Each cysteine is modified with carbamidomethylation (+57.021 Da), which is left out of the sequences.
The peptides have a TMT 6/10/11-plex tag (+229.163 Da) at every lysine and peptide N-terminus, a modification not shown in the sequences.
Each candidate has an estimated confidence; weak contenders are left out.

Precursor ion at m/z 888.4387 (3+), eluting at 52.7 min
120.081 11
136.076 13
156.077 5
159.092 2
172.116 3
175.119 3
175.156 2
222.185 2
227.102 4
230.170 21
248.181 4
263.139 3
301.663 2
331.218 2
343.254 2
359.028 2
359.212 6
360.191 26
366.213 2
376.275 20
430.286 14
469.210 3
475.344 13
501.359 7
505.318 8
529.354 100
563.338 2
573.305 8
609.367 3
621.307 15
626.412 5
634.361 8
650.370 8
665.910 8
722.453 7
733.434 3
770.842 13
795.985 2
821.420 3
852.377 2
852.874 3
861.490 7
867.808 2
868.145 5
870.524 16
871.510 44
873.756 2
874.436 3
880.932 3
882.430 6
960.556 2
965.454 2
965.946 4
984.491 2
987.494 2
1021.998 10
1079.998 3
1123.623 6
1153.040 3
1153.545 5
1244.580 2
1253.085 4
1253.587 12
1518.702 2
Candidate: EFDLSYFNTGDYVGAVEEK + a sodium ion in place of a proton (+21.982 Da) (site open)
Estimated confidence: 0.90
From protein: Alpha-1,4 glucan phosphorylase (DQK91_00720, A0A6P1ZKK9)
Protein positions: 265-283
Organism: Oceanidesulfovibrio marinus
Measured neutral mass: 2662.294 Da
Interpreted peaks:
120.081 11 F immonium
136.076 13 Y immonium
156.077 5 unknown
159.092 2 unknown
172.116 3 unknown
175.119 3 unknown
175.156 2 unknown
222.185 2 unknown
227.102 4 unknown
230.170 21 whole tag
248.181 4 unknown
263.139 3 unknown
301.663 2 unknown
331.218 2 a1
343.254 2 unknown
359.028 2 unknown
359.212 6 b1
360.191 26 unknown
366.213 2 unknown
376.275 20 y1
430.286 14 unknown
469.210 3 unknown
475.344 13 unknown
501.359 7 unknown
505.318 8 y2
529.354 100 unknown
563.338 2 unknown
573.305 8 unknown
609.367 3 unknown
621.307 15 b3
626.412 5 unknown
634.361 8 y3
650.370 8 unknown
665.910 8 unknown
722.453 7 unknown
733.434 3 y4
770.842 13 unknown
795.985 2 unknown
821.420 3 b5
852.377 2 unknown
852.874 3 unknown
861.490 7 y6
867.808 2 unknown
868.145 5 unknown
870.524 16 unknown
871.510 44 unknown
873.756 2 unknown
874.436 3 unknown
880.932 3 unknown
882.430 6 precursor-H2O^3
960.556 2 y7
965.454 2 y15^2
965.946 4 unknown
984.491 2 b6
987.494 2 unknown
1021.998 10 y16^2
1079.998 3 unknown
1123.623 6 y8
1153.040 3 y18^2
1153.545 5 y18^2 isotope
1244.580 2 unknown
1253.085 4 unknown
1253.587 12 unknown
1518.702 2 unknown

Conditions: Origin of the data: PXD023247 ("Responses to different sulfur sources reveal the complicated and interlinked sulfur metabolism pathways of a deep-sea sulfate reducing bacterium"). Derived from Oceanidesulfovibrio marinus. Experimental condition: run type: fraction series; strain: CS1; material: cells. Proteins were cut into peptides with trypsin. MS/MS on Q Exactive Plus, fragmentation by HCD.